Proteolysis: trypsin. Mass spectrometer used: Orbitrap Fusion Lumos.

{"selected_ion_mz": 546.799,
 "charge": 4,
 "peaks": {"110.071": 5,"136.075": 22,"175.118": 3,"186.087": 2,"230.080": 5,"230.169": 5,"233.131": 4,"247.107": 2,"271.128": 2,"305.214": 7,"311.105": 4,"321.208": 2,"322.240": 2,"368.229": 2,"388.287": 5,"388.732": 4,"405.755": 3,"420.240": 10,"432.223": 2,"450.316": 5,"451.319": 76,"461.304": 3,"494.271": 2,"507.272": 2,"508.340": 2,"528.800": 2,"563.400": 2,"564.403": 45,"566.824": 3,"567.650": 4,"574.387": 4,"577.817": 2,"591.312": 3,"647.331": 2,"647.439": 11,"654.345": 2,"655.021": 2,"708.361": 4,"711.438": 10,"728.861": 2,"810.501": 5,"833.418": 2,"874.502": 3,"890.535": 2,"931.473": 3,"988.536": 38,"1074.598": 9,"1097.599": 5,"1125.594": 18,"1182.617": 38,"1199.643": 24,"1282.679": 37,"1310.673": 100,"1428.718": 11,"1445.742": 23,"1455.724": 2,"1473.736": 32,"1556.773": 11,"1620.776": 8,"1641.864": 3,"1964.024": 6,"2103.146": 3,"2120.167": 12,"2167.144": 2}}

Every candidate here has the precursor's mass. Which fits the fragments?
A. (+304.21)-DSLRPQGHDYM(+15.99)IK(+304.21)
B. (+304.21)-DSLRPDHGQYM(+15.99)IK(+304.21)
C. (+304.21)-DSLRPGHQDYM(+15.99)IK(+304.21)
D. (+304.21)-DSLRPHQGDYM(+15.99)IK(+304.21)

B

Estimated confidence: 99%
Labelled peaks: 110.071 -> immonium H | 136.075 -> immonium Y | 186.087 -> internal GQ | 305.214 -> cleaved tag | 311.105 -> internal YM(+15.99) | 388.732 -> b4 2+ | 420.240 -> b1 | 451.319 -> y1 | 507.272 -> b2 | 564.403 -> y2 | 647.331 -> b9-NH3 2+ | 647.439 -> y3-CH4SO | 711.438 -> y3 | 728.861 -> b10-NH3 2+ | 810.501 -> y4-CH4SO | 874.502 -> y4 | 988.536 -> b6 | 1097.599 -> a7 | 1125.594 -> b7 | 1182.617 -> b8 | 1282.679 -> a9 | 1310.673 -> b9 | 1445.742 -> a10 | 1455.724 -> b10-H2O | 1473.736 -> b10 | 1556.773 -> b11-CH4SO | 1620.776 -> b11